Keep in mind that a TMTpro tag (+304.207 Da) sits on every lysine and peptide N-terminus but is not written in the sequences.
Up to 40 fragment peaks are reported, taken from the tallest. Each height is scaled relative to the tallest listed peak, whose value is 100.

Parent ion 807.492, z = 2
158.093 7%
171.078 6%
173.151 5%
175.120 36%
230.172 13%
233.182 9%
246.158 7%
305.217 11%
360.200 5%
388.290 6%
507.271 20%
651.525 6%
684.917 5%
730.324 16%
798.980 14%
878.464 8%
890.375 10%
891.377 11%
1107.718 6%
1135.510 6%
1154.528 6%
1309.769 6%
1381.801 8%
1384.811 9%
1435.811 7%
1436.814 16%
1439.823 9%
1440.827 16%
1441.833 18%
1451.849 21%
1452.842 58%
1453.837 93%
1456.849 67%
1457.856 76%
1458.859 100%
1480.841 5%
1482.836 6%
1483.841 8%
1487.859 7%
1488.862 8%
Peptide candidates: {"KLQEFNAR": 0.90}
Mods: only the fixed ones | Chemical formula: C60[13C]14H122N16[15N]4O19 | Theoretical neutral mass: 1612.9546 Da | Explained intensity: 15% | Backbone bonds with an ion: 4 of 7 | Protein: Calcium/calmodulin-dependent protein kinase type IV (Camk4, P08414) | Location: 312-319 | Species: Mus musculus | Order taken from the database: K1-E4
Identified fragments: y1-NH3 (158.093), y1 (175.120), y2 (246.158), whole tag (305.217), y3 (360.200), y4 (507.271), b6^2+ (684.917), precursor-NH3^2+ (798.980), b4 (1107.718)

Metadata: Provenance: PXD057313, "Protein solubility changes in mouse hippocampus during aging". The sample is from Mus musculus. Sample conditions: run type: fraction series; material: hippocampus; fraction: 7. Protease: trypsin. The instrument was Orbitrap Exploris 480, and the fragmentation method was HCD.